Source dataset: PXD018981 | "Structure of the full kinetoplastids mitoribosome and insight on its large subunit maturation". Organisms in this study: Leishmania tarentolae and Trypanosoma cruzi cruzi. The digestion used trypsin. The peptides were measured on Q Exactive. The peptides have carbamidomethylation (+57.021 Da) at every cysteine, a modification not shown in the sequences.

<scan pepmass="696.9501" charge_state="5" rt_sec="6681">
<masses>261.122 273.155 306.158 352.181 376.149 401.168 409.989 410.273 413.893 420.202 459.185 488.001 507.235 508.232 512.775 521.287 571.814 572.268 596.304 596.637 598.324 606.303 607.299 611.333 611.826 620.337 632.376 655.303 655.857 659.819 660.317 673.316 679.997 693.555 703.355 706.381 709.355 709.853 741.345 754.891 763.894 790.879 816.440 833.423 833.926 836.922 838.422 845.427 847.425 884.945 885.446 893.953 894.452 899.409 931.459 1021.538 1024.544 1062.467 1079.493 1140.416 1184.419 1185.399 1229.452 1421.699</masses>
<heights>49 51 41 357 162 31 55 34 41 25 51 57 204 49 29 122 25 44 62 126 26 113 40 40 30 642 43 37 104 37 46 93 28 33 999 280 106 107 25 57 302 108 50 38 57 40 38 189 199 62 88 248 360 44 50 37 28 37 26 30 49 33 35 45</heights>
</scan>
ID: SGKPSDTPEYKQVYLPYDTAPTPLELERER as its M+1 isotope 85%; else another sequence or form 15%
Theoretical neutral mass: 3478.7256 Da
Backbone bonds with an ion: 16 of 29
Neutral mass: 3479.714 Da (M+1 peak)
Order not fixed by the main ion series: S1-K3, P4-D6, P8-E9, K11-Q12, P23-R30
Peaks accounted for: 261.12: int(PY); 273.16: b3; 376.15: int(PYD); 401.17: int(PSDT); 413.89: y10(3+); 512.78: y8-17(2+); 521.29: y8(2+); 571.81: y9(2+); 572.27: b6; 596.30: y15(3+); 596.64: y15(3+) iso1; 611.33: y10-18(2+); 611.83: y10-17(2+); 620.34: y10(2+); 655.30: b7-18; 655.86: y11(2+); 659.82: b12(2+); 660.32: b12(2+) iso1; 673.32: b7; 706.38: y12(2+); 709.36: b13(2+); 709.85: b13(2+) iso1; 754.89: y13-18(2+); 763.89: y13(2+); 790.88: b14(2+); 838.42: b15-18(2+); 845.43: y14(2+); 847.43: b15(2+); 884.95: y15-18(2+); 885.45: y15-17(2+); 893.95: y15(2+); 894.45: y15(2+) iso1; 899.41: b9; 1024.54: y8-17; 1062.47: b10